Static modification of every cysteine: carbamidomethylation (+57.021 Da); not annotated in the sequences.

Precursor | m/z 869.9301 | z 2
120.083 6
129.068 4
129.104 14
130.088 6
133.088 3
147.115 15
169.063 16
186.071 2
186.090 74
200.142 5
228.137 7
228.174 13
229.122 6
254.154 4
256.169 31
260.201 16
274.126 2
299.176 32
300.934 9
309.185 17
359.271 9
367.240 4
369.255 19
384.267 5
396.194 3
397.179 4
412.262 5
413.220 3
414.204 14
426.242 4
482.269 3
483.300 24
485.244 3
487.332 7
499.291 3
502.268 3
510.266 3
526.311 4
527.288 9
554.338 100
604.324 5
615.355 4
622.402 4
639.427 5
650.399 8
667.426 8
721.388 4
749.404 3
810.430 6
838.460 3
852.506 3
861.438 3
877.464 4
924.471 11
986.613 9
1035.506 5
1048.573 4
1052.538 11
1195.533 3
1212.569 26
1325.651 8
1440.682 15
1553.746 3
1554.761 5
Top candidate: GQIDLCQNCYQVLK
Est. probability: 99%
Next best: none found
Modified residues: only the fixed ones
Elemental formula: C73H119N21O24S2
Calculated mass: 1737.8178 Da
Precursor mass error: +16.0 ppm
Explained intensity: 50%
Cleavages seen: 12 of 13
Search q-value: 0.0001
Protein: ATP-dependent Clp protease ATP-binding subunit (CKN69_08040, A0A5F0MEA2)
Location: 24-37
Species: Carnobacterium divergens
Measured neutral mass: 1737.846 Da
Order not fixed by the main ion series: G1-Q2
Matched peaks:
129.104 → y1-H2O
130.088 → y1-NH3
147.115 → y1
169.063 → b2-NH3
186.090 → b2
200.142 → QV-CO internal
228.137 → QV internal
229.122 → ID internal
260.201 → y2
274.126 → LC internal
299.176 → b3
359.271 → y3
396.194 → b4-H2O
397.179 → b4-NH3
414.204 → b4
487.332 → y4
499.291 → a5
510.266 → b5-NH3
527.288 → b5
650.399 → y5
810.430 → y6
924.471 → y7
1035.506 → y8-NH3
1052.538 → y8
1195.533 → y9-NH3
1212.569 → y9
1325.651 → y10
1440.682 → y11

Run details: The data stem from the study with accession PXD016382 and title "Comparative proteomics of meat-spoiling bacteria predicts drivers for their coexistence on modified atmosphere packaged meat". Sample conditions: material: bacterial cells; medium: meat simulation medium; time: exponential growth phase. Proteins were digested with trypsin. MS2 spectra: HCD, acquired on Q Exactive HF-X.